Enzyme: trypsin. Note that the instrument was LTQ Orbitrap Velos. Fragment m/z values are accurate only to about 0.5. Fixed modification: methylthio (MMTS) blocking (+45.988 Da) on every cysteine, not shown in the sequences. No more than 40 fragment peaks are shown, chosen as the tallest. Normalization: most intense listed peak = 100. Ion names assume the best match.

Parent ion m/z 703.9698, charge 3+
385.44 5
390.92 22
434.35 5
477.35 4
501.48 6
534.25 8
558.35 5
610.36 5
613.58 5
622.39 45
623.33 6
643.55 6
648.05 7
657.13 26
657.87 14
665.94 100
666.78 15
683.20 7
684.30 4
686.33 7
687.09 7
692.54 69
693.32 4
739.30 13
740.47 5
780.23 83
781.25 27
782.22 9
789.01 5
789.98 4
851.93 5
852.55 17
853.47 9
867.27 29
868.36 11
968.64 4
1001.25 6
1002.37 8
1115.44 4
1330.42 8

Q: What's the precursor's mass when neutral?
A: Result 2108.888 Da; calc: (m/z − 1.00728) × 3.

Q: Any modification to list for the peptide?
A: None to report.

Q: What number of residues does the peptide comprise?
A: Residues: 18.

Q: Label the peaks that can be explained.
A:
- 534.25: y5
- 683.20: y6
- 780.23: y7
- 390.92: y7^2+
- 867.27: y8
- 434.35: y8^2+
- 686.33: y12^2+
- 610.36: b5
- 739.30: b6
- 1001.25: b8
- 1115.44: b9
- 558.35: b9^2+
- 622.39: b10^2+
- 1330.42: b11
- 665.94: b11^2+
- 789.01: b13^2+
- 851.93: b15-H2O^2+
- 657.13: b11-H2O^2+ or b11-NH3^2+
- 852.55: b15-NH3^2+ or b7
- 684.30: y6 13C
- 740.47: b6 13C
- 781.25: y7 13C
- 868.36: y8 13C

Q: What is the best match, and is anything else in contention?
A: RIDPQELCNQSPCGSNTR
P(correct): 0.99

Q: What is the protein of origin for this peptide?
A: EGF-like domain-containing protein (BEMITA_LOCUS4861, A0A9P0C472), residues 145 to 162.